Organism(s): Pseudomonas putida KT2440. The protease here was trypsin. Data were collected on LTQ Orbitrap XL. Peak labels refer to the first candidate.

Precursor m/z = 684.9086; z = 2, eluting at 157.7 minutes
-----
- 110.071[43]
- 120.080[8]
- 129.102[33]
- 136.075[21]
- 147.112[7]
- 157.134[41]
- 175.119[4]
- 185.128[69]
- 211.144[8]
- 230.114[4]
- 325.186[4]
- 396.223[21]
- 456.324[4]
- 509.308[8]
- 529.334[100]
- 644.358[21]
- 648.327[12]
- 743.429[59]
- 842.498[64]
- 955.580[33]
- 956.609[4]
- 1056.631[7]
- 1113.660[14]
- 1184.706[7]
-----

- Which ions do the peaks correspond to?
  129.102 y1-H2O, 147.112 y1, 157.134 a2, 185.128 b2, 211.144 int PL, 230.114 int AGT, 396.223 b5-H2O, 509.308 b6-H2O, 529.334 y5, 644.358 y6, 743.429 y7, 842.498 y8, 955.580 y9, 1056.631 y10, 1113.660 y11

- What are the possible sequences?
  LAAGTLVVDPLTAK, 99%

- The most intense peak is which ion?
  Peak at m/z 529.334, assigned y5: the last 5 residues (PLTAK), charge 1+.

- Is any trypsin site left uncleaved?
  It has none.